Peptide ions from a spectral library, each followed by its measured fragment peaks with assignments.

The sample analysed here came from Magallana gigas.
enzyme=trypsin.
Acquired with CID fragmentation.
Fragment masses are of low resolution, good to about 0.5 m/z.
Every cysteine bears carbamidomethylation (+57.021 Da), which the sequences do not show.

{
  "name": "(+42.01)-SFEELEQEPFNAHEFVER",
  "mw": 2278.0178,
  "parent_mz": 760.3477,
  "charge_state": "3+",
  "data": [[406.19, 13, "b(3)"], [501.39, 8, "y(8)^2"], [535.18, 26, "b(4)"], [623.43, 100, "y(10)^2"], [624.35, 13], [648.26, 26, "b(5)"], [649.28, 7, "b(5) 13C"], [679.07, 24], [688.01, 49, "y(11)^2"], [689.03, 14], [703.70, 10], [711.79, 8], [717.77, 29], [722.75, 8], [742.52, 25], [743.53, 88], [744.46, 10], [748.69, 32], [751.16, 17], [751.82, 20, "y(12)^2"], [752.52, 9], [777.42, 19, "b(6)"], [798.72, 8], [799.47, 12], [807.58, 15], [816.59, 89, "y(13)^2 or y(6)"], [817.39, 15], [865.05, 7], [873.13, 57, "y(14)^2"], [925.09, 9], [928.58, 12, "y(15)-18^2"], [937.62, 40, "y(15)^2"], [938.35, 9], [941.67, 8], [989.15, 10], [1001.71, 9, "y(8) or y(16)^2"], [1002.55, 9], [1034.35, 29, "b(8)"], [1035.32, 15, "b(8) 13C"], [1047.54, 8]]
}
Estimated confidence: firm